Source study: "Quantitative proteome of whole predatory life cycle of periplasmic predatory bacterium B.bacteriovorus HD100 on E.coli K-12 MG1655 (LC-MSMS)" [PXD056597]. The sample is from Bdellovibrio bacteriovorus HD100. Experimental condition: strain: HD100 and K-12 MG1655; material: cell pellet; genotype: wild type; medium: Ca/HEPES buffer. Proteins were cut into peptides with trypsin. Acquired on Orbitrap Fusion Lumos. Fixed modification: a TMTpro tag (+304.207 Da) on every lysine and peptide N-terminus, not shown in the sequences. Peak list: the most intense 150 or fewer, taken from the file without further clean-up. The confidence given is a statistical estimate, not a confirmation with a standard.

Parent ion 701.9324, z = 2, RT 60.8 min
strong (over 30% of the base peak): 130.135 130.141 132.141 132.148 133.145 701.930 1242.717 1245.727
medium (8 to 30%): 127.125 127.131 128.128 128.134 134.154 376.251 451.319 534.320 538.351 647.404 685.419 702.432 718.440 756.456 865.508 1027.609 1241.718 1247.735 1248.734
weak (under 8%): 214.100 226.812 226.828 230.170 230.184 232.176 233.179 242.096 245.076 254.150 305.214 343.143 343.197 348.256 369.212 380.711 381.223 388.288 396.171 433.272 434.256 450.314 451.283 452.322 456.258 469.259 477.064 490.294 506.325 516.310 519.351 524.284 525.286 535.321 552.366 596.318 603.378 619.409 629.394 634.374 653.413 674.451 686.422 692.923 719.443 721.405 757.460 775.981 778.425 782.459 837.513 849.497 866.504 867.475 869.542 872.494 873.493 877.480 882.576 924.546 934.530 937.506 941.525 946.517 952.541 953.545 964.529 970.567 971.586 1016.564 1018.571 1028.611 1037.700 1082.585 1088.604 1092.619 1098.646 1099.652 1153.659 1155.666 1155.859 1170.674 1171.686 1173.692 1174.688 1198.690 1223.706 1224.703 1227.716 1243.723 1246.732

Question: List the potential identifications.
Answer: AGTIAFSK (99%)

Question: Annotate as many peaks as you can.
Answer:
- 451.32: y1
- 538.35: y2
- 685.42: y3
- 756.46: y4
- 869.54: y5
- 1027.61: y7
- 376.25: b1
- 433.27: b2
- 534.32: b3
- 647.40: b4
- 718.44: b5
- 865.51: b6
- 952.54: b7
- 516.31: b3-H2O
- 629.39: b4-H2O
- 934.53: b7-H2O
- 348.26: a1
- 506.33: a3
- 619.41: a4
- 837.51: a6
- 924.55: a7
- 692.92: precursor-H2O++
- 701.93: precursor++
- 343.20: internal-GTIA
- 305.21: cleaved tag
- 127.13: reporter
- 127.13: reporter
- 128.13: reporter
- 128.13: reporter
- 130.14: reporter
- 130.14: reporter
- 132.14: reporter
- 132.15: reporter
- 133.15: reporter
- 134.15: reporter
- 452.32: y1 iso1
- 535.32: b3 iso1
- 686.42: y3 iso1
- 702.43: precursor++ iso1
- 719.44: b5 iso1
- 757.46: y4 iso1
- 953.55: b7 iso1
- 1028.61: y7 iso1
Likely interfering peptide: ESISGVSLDEETTK, 3+, precursor 701.71. Ions: y2 552.37, b3 634.37, y3 653.41, b4 721.41, b5 778.43, y4 782.46, b7 964.53